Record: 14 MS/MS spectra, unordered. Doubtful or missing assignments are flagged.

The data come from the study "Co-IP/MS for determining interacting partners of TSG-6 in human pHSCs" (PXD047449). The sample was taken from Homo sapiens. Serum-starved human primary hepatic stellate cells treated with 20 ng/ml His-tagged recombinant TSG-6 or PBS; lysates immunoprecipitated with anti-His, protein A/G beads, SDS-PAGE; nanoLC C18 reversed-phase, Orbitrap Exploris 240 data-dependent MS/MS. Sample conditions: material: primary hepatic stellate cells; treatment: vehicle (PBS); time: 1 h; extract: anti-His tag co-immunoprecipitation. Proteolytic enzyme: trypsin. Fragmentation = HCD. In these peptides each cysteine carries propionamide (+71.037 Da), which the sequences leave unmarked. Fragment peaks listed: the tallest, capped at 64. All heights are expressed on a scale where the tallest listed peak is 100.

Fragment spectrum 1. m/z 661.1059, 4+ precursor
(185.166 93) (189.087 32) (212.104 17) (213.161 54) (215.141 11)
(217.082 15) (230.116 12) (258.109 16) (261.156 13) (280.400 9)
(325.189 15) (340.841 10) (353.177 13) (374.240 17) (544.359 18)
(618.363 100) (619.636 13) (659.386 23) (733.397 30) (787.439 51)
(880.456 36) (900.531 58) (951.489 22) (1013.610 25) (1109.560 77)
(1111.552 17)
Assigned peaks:
544.359: y4
659.386: y5 +D
787.439: y6 +Q
900.531: y7 +L
1013.610: y8 +I
189.087: b2 +ST
Putative IDs:
  STTDNDVRIQQLQEILQDLQKR (high, 90%)
Chemical formula: C110H189N35O40
Cleavages seen: 6 of 21

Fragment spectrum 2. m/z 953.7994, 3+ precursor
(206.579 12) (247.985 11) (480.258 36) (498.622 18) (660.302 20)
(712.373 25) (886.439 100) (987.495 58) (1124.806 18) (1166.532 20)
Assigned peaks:
480.258: y4
886.439: y8
987.495: y9 +T
660.302: b6
Putative IDs:
  NM(+15.99)TSPIADFPAPPPYSAVTPPPDAFSR (low, 60%)

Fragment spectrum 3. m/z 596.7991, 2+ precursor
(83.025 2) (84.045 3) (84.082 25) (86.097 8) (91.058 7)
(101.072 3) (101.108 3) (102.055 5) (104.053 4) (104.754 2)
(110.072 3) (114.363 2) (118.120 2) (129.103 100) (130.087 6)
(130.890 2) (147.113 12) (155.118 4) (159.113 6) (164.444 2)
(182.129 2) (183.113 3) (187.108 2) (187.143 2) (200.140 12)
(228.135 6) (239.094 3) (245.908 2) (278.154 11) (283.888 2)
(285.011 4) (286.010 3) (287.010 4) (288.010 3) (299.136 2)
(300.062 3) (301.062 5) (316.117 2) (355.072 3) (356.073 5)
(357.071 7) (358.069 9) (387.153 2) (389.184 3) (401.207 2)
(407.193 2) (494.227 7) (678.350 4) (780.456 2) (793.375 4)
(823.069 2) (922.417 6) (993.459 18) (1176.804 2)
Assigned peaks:
147.113: y1 +K
278.154: y2 +M
407.193: y3 +E
494.227: y4 +S
678.350: y6 +AL
793.375: y7 +D
922.417: y8 +E
993.459: y9 +A
200.140: b2 +AK
129.103: y1-H2O
130.087: y1-NH3
389.184: y3-H2O
182.129: b2-H2O
183.113: b2-NH3
387.153: internal AEDA
84.045: Imm-E-H2O
84.082: Imm-K-NH3
86.097: Imm-L/I
101.108: Imm-K
102.055: Imm-E
104.053: Imm-M
Putative IDs:
  AKAEDALSEMK (very high, 99%)
Chemical formula: C49H85N13O19S
Cleavages seen: 8 of 10

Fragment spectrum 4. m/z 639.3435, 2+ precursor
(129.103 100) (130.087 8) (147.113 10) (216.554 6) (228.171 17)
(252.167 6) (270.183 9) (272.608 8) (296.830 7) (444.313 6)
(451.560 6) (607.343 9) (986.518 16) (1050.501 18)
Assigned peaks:
147.113: y1 +K
1050.501: y9
228.171: b2 +KV
129.103: y1-H2O
130.087: y1-NH3
Putative IDs:
  KVIKMESEEGK (low, 60%)

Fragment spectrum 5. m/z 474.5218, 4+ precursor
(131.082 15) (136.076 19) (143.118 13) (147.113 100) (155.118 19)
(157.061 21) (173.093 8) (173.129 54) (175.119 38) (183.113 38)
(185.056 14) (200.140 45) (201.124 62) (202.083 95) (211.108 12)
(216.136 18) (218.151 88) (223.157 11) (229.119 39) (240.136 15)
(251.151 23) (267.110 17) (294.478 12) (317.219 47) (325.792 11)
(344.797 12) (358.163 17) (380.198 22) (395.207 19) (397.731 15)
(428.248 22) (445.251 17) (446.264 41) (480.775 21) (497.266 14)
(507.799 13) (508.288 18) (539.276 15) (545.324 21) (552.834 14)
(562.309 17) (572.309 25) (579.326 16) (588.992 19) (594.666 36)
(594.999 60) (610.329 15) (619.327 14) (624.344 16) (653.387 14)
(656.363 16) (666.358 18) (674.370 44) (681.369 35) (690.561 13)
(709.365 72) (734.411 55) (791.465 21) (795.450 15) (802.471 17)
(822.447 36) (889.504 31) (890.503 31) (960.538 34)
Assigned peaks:
147.113: y1 +K
218.151: y2 +A
317.219: y3 +V
446.264: y4 +E
545.324: y5 +V
674.370: y6 +E
802.471: y7 +K
889.504: y8 +S
445.251: y8++
960.538: y9 +A
480.775: y9++
734.411: y13++
594.666: y16+++ +SNL
201.124: b2 +IS
428.248: b4 +NL
822.447: b7 +KEH
200.140: y2-H2O
656.363: y6-H2O
183.113: b2-H2O
173.129: a2
202.083: internal SN
211.108: internal EV-H2O
216.136: internal SK
223.157: internal HL-CO
229.119: internal EV
251.151: internal HL
267.110: internal EH
358.163: internal EVE
395.207: internal KEH
508.288: internal LKEH
594.999: y16+++ iso1
890.503: y8 iso1
Putative IDs:
  ISNLKEHLASKEVEVAK (very high, 99%)
Chemical formula: C83H143N23O27
Cleavages seen: 13 of 16

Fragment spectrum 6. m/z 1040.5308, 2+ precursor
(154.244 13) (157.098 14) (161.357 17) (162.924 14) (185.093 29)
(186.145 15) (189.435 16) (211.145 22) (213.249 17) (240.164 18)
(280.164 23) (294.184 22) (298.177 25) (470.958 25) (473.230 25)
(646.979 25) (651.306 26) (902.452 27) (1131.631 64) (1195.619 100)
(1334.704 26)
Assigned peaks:
294.184: y2 +FK
902.452: y7
1195.619: y10 +PPV
185.093: b2 +SP
298.177: b3 +I
1131.631: y10-CH4SO
280.164: b3-H2O
157.098: a2
211.145: internal PI
Putative IDs:
  SPITGNDLSPPVSFNLM(+15.99)FK (high, 90%)
Chemical formula: C94H146N22O29S
Cleavages seen: 5 of 18

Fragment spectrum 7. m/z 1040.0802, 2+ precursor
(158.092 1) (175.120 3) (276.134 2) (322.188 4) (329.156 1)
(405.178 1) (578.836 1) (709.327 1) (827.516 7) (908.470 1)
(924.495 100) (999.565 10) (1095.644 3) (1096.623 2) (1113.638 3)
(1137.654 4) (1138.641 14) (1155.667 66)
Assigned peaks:
175.120: y1 +R
924.495: y9
1155.667: b11
158.092: y1-NH3
1137.654: b11-H2O
Putative IDs:
  GLPGLFCLAVLAASSFSKAR (low, 60%)

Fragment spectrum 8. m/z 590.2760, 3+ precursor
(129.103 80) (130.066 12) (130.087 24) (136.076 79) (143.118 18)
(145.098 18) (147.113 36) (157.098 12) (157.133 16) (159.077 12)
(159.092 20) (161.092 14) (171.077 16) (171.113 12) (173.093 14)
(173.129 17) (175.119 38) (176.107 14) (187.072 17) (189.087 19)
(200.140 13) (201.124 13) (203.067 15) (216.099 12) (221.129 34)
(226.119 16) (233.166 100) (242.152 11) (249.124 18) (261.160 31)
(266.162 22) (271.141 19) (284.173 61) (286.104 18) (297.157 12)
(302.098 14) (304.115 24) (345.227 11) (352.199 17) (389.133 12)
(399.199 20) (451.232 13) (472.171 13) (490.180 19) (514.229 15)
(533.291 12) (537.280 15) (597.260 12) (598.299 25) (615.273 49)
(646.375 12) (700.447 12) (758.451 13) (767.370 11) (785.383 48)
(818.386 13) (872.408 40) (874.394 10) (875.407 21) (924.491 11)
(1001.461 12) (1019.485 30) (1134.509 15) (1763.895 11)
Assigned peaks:
175.119: y1 +R
451.232: y3 +FE
226.119: y3++
598.299: y4 +F
818.386: y6 +GY
875.407: y7 +G
352.199: b3 +TLH
136.076: Imm-Y
Putative IDs:
  TLHPGGMAEGGYFFER (high, 90%)
Chemical formula: C80H113N21O23S
Cleavages seen: 6 of 15

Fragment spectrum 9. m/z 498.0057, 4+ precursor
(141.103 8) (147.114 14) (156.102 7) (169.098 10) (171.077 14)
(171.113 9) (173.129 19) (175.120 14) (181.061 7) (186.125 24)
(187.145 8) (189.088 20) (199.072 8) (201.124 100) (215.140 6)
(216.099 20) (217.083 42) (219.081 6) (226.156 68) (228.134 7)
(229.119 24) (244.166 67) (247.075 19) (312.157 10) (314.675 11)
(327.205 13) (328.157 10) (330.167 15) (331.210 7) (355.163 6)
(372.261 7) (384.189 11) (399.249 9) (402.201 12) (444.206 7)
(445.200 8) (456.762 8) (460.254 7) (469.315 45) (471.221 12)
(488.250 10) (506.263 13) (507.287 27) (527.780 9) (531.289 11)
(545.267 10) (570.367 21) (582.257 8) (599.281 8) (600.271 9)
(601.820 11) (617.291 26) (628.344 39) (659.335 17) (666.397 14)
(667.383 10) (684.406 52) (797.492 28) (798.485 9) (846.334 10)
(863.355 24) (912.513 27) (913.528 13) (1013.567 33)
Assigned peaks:
147.114: y1 +K
244.166: y2 +P
372.261: y3 +K
469.315: y4 +P
570.367: y5 +T
684.406: y6 +N
797.492: y7 +I
399.249: y7++
912.513: y8 +D
456.762: y8++
1013.567: y9 +T
507.287: y9++
186.125: b2 +GK
402.201: b4 +SE
617.291: b6 +SQ
863.355: b8 +MD
226.156: y2-H2O
666.397: y6-H2O
667.383: y6-NH3
169.098: b2-NH3
384.189: b4-H2O
471.221: b5-H2O
599.281: b6-H2O
846.334: b8-NH3
187.145: internal IT-CO
189.088: internal SE-CO
199.072: internal SE-H2O
201.124: internal DI-CO
215.140: internal IT
216.099: internal SQ
217.083: internal SE
219.081: internal MD-CO
228.134: internal IN
229.119: internal DI
247.075: internal MD
312.157: internal DIT-H2O
327.205: internal TPK
330.167: internal DIT
Putative IDs:
  GKSESQMDITDINTPKPK (very high, 99%)
Chemical formula: C83H141N23O31S
Cleavages seen: 13 of 17

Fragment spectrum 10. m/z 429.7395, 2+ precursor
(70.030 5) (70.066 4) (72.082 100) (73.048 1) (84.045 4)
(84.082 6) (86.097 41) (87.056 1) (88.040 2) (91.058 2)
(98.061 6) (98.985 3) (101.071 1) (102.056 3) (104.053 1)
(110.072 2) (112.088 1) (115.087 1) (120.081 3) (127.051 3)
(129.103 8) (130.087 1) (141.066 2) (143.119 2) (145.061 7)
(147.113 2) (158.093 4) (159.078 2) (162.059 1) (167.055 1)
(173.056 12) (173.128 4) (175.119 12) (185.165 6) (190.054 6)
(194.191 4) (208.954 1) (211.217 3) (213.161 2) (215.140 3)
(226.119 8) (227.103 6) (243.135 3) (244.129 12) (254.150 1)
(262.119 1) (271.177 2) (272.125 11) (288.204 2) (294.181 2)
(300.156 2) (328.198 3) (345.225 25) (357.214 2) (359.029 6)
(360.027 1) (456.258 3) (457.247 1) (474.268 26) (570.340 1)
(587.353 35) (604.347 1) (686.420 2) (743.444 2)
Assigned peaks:
175.119: y1 +R
474.268: y4 +GLE
587.353: y5 +I
294.181: y5++
686.420: y6 +V
173.056: b2 +GD
272.125: b3 +V
158.093: y1-NH3
456.258: y4-H2O
145.061: a2
244.129: a3
185.165: internal VI-CO
213.161: internal VI
215.140: internal LE-CO
243.135: internal LE
300.156: internal GLE
72.082: Imm-V
84.045: Imm-E-H2O
86.097: Imm-L/I
88.040: Imm-D
102.056: Imm-E
112.088: Imm-R-NH3
Putative IDs:
  GDVIGLER (high, 85%)
Chemical formula: C36H63N11O13
Cleavages seen: 4 of 7

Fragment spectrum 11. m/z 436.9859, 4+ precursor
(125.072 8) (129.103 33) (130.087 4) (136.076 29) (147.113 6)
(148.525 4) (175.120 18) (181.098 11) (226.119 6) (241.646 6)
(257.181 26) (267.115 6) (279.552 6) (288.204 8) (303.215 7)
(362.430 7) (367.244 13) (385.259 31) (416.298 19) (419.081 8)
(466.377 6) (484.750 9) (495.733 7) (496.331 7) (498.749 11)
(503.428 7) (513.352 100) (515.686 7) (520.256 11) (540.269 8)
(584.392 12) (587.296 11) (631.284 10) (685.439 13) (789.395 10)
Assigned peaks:
147.113: y1 +K
303.215: y2 +R
416.298: y3 +L
513.352: y4 +P
257.181: y4++
584.392: y5 +A
685.439: y6 +T
129.103: y1-H2O
130.087: y1-NH3
496.331: y4-NH3
181.098: b2-CH4SO
226.119: internal PQ
367.244: internal PLR
520.256: internal TFRD
Putative IDs:
  M(+15.99)PQTFRDPATAPLRK (high, 90%)
Chemical formula: C76H125N23O22S
Cleavages seen: 6 of 14

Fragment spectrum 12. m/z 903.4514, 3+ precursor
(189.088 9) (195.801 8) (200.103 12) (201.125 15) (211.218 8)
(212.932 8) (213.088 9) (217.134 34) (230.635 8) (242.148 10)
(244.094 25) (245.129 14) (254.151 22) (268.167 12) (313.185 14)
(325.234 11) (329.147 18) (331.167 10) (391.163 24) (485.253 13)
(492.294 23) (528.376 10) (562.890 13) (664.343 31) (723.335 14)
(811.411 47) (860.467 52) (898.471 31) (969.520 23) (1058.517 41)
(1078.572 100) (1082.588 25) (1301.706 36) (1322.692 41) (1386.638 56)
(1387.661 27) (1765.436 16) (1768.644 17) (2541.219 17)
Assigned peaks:
492.294: y4
664.343: y6 +GD
811.411: y7 +F
1078.572: y10 +PAV
1322.692: y12 +PF
1058.517: b9
201.125: a2
268.167: internal PAV
329.147: internal VGGD
Putative IDs:
  EVRVEESTQVGGDPFPAVFGDFLGR (high, 90%)
Chemical formula: C121H182N32O39
Cleavages seen: 6 of 24

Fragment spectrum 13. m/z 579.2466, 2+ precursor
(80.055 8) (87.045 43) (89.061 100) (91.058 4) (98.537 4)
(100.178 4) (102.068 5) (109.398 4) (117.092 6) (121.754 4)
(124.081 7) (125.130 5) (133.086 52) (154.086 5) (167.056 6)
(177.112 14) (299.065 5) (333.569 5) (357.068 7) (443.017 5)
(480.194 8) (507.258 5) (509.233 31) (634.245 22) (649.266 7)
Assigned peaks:
509.233: y4
Putative IDs:
  NHMHEM(+15.99)SQK (low, 45%)
  NHM(+15.99)HEMSQK (very low, 15%)

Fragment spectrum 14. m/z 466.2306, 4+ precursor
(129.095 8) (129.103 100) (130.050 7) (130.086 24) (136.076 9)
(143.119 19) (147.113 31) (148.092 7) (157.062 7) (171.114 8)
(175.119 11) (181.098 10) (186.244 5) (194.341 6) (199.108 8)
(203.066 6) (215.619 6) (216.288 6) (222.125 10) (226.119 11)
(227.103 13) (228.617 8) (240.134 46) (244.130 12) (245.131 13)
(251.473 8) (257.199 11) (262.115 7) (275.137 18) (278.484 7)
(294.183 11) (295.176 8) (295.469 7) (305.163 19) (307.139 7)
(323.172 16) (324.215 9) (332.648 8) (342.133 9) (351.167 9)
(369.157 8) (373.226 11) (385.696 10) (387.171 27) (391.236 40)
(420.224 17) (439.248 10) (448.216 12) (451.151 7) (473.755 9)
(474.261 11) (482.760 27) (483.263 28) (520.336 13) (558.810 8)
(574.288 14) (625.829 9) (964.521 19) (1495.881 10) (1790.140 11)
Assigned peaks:
147.113: y1 +K
294.183: y2 +F
391.236: y3 +P
324.215: y5++ +KK
439.248: y7++ +DD
964.521: y8 +S
482.760: y8++
240.134: b2 +(-17.03)-QK
387.171: b3 +M(+15.99)
307.139: b5++ +PE
129.103: y1-H2O
130.086: y1-NH3
373.226: y3-H2O
473.755: y8-H2O++
558.810: y10-H2O++
222.125: b2-H2O
323.172: b3-CH4SO
369.157: b3-H2O
420.224: b4-CH4SO
342.133: internal PED
474.261: y8-H2O++ iso1
483.263: y8++ iso1
Putative IDs:
  (-17.03)-QKM(+15.99)PEDGLSDDKKPFK (very high, 99%)
Chemical formula: C81H128N20O28S
Cleavages seen: 9 of 15